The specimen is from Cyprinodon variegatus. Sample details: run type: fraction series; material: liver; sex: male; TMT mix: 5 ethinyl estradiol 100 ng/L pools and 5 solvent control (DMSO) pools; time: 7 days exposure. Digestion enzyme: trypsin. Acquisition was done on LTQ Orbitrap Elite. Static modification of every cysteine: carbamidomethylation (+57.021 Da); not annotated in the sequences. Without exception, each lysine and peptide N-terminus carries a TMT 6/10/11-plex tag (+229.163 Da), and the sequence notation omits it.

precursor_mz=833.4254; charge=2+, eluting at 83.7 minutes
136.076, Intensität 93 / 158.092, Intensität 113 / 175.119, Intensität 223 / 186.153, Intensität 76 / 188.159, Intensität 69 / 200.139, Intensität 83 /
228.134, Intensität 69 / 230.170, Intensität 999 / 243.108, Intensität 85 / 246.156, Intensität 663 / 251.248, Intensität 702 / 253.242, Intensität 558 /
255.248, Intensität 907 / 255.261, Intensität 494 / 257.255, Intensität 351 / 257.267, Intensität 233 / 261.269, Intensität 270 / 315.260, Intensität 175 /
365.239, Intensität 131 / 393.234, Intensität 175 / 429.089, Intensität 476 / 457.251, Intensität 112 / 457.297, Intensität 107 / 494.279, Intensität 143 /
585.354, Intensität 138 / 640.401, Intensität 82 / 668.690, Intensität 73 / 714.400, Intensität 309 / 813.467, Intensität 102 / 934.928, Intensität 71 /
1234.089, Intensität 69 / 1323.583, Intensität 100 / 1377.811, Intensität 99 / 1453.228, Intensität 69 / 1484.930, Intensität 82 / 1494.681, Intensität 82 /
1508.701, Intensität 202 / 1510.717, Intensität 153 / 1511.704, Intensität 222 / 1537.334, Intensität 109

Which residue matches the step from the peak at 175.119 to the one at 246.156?
The distance between the peaks is 71.037, which fits the residue mass of alanine (A), 71.037.

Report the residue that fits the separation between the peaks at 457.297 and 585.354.
With a residue mass of 128.059, glutamine (Q) matches the gap of 128.057.

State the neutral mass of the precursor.
1664.836 Da, i.e. (m/z − 1.00728) × 2.

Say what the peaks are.
  175.119 y1
  246.156 y2
  1323.583 y13
  457.297 b2
  585.354 b3
  714.400 b4
  813.467 b5
  158.092 y1-NH3
  315.260 a1
  228.134 internal VAG
  136.076 Y immonium
  230.170 intact tag

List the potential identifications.
INQEVAGYSGGDAR
Estimated probability: 99%

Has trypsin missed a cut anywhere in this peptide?
The peptide contains none.

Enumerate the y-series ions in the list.
y1, y2 and y13.

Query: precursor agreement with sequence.
Calculated m/z 833.4233 implies an error of +2.5 ppm.